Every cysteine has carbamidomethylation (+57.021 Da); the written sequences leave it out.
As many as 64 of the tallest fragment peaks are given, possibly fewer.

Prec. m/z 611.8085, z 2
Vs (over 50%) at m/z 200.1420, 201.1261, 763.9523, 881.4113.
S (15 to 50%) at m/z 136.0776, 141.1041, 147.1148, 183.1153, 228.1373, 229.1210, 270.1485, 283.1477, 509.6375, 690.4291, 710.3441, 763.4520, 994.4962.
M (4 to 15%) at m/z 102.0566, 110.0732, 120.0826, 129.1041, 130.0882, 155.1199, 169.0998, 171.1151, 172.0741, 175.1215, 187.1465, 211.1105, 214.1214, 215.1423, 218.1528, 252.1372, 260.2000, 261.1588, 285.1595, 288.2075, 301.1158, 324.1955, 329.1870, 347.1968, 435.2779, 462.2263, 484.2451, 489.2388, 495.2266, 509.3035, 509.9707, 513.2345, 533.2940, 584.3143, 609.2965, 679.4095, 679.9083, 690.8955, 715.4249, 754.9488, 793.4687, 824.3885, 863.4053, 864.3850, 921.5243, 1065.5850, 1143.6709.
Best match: EVLGNTFDEAK
Confidence: 99%
Mods: none | Molecular formula: C53H83N13O20 | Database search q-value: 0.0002 | Residues the ladder does not order: E1-V2
Labelled peaks: a_1 = 102.06; immonium F = 120.08; y_1-H2O = 129.10; y_1-NH3 = 130.09; y_1 = 147.11; y_2-H2O = 200.14; a_2 = 201.13; b_2-H2O = 211.11; y_2 = 218.15; b_2 = 229.12; internal LGN = 285.16; b_3-H2O = 324.20; y_3-H2O = 329.19; y_3 = 347.20; y_4 = 462.23; y_9-NH3²⁺ = 489.24; y_5 = 609.30; y_6 = 710.34; y_7 = 824.39; y_8-H2O = 863.41; y_8-NH3 = 864.39; y_8 = 881.41; y_9 = 994.50

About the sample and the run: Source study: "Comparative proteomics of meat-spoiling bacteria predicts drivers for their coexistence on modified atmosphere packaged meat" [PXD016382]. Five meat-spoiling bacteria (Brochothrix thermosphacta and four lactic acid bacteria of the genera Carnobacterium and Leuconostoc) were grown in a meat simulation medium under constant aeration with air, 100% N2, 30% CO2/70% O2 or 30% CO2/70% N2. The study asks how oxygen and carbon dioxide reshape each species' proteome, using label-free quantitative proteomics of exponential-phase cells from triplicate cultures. The sample: material: bacterial cells; medium: meat simulation medium; time: exponential growth phase. Digest: trypsin. Spectra were acquired by HCD fragmentation; the instrument was Q Exactive HF-X.